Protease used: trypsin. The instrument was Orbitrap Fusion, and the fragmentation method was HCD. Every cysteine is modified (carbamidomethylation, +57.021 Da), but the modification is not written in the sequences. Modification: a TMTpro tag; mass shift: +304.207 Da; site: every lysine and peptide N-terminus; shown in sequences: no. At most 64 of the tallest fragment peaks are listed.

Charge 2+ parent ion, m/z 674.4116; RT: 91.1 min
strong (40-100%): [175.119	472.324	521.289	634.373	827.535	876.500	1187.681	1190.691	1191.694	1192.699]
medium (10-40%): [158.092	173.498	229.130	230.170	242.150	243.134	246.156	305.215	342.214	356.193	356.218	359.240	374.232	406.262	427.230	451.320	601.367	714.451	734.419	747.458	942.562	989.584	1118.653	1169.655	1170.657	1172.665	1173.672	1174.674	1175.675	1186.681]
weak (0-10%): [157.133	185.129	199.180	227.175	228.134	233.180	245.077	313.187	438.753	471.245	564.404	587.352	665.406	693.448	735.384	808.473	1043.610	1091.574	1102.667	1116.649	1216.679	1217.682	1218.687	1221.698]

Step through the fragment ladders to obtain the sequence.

With a charge of 2+, the precursor at m/z 674.4116 amounts to 1346.809 Da as a neutral molecule.

y ions read from the C-terminal end; the starting point is water plus a proton (19.018):
y1 175.119: +156.101 = R
y2 246.156: +71.037 = A
y3 359.240: +113.084 = L/I
y4 472.324: +113.084 = L/I
y5 601.367: +129.043 = E
y6 714.451: +113.084 = L/I
y7 827.535: +113.084 = L/I
y8 942.562: +115.027 = D
Beyond the last y ion, up to the whole peptide (MH+): 405.25 = T with the terminal +304.21

From a start of one proton (1.007), the b ions read from the N-terminal end:
b1 406.262: +405.255 = T with the terminal +304.21
b2 521.289: +115.027 = D
b3 634.373: +113.084 = L/I
b4 747.458: +113.085 = L/I
b5 876.500: +129.042 = E
b6 989.584: +113.084 = L/I
b7 1102.667: +113.083 = L/I
From the end of the b ladder to the whole peptide (MH+, less water): 227.14 = a gap consistent with A + R, or L/I + N, or Q + V

The peptide assignment is TDLIELLAR, for which the calculated mass is 1346.809 Da. Telling L from I takes more than these masses.

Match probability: 99%
Fragment assignments:
- int LA-CO, 157.133
- y1-NH3, 158.092
- y1, 175.119
- int LA, 185.129
- int LI-CO, 199.180
- int LI, 227.175
- y2-NH3, 229.130
- int IE, 243.134
- y2, 246.156
- whole tag, 305.215
- y3-NH3, 342.214
- int LIE, 356.218
- y3, 359.240
- b1, 406.262
- int DLIE, 471.245
- y4, 472.324
- b2, 521.289
- y5, 601.367
- b3, 634.373
- precursor-H2O++, 665.406
- y6, 714.451
- b4, 747.458
- y7, 827.535
- b5, 876.500
- y8, 942.562
- b6, 989.584
- b7, 1102.667